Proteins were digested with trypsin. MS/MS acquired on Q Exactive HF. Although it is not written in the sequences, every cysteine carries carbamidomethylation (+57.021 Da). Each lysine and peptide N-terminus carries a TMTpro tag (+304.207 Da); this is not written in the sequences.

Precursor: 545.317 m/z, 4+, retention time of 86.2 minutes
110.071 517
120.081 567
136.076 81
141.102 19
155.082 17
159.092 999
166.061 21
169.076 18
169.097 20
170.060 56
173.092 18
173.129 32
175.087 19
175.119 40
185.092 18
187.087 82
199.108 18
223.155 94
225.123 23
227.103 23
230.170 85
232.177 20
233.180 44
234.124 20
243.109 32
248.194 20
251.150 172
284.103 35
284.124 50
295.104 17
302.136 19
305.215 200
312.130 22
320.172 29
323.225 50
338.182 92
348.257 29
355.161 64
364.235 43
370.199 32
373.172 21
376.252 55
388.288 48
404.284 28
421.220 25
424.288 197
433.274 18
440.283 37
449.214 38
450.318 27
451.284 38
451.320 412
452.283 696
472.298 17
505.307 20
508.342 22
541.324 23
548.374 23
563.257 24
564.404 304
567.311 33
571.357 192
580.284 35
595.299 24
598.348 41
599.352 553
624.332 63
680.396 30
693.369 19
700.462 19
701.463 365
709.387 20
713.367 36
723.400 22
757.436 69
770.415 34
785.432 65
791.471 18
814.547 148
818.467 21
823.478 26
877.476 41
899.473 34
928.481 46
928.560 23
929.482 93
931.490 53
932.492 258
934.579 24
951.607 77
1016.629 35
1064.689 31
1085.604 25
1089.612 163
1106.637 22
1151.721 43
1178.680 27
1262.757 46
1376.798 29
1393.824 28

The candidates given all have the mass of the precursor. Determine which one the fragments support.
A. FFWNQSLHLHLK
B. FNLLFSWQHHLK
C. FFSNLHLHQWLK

Choose A, FFWNQSLHLHLK. Ion matches (b and y): 12 for A, 4 for B and 4 for C.

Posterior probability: 99%
Assignments: {"Imm-H": 110.071, "Imm-F": 120.081, "Imm-W": 159.092, "int. LH-CO": 223.155, "int. NQ": 243.109, "int. LH": 251.150, "whole tag": 305.215, "int. SLH-H2O": 320.172, "int. SLH": 338.182, "int. LHL": 364.235, "a1": 424.288, "y1": 451.320, "b1": 452.283, "y2": 564.404, "a2": 571.357, "b2": 599.352, "y3": 701.463, "a3": 757.436, "b3": 785.432, "y4": 814.547, "b4": 899.473, "y5-NH3": 934.579, "y5": 951.607, "y6": 1064.689, "y7": 1151.721, "y8-NH3": 1262.757, "y9-NH3": 1376.798, "y9": 1393.824}